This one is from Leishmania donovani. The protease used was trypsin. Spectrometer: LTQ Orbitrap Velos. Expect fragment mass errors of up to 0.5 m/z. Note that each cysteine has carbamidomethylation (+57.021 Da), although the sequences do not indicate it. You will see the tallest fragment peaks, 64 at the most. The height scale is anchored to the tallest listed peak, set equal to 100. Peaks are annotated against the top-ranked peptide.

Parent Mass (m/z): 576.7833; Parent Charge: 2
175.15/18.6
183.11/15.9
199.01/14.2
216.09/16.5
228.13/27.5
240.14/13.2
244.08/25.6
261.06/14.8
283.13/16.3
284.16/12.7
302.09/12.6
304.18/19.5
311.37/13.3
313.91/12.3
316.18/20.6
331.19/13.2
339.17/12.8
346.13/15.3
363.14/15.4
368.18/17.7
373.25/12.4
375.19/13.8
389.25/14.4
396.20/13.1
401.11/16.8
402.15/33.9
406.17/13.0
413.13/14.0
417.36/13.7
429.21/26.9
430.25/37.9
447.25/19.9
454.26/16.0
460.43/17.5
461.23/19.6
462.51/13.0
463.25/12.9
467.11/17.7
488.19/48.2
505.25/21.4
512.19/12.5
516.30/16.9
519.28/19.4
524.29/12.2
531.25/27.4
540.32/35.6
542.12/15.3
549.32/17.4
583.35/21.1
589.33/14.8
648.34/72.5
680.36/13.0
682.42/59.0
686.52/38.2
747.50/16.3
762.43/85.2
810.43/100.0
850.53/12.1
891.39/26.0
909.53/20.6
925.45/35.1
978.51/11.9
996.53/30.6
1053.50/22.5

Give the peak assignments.
* 175.15 = y1
* 228.13 = b3
* 304.18 = y2
* 363.14 = a4
* 373.25 = b4-18
* 417.36 = y3
* 463.25 = y7^2
* 488.19 = b5-17
* 505.25 = b5
* 648.34 = y5
* 762.43 = y6
* 925.45 = y7
* 978.51 = b9
* 996.53 = y8
* 1053.50 = y9

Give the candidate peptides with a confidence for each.
VGAYNACLER
Match probability: 99%

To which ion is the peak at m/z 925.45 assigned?
The identity of the m/z 925.45 peak is y7: the last 7 residues (YNACLER), charge 1+.

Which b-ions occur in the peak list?
b3, b5 and b9.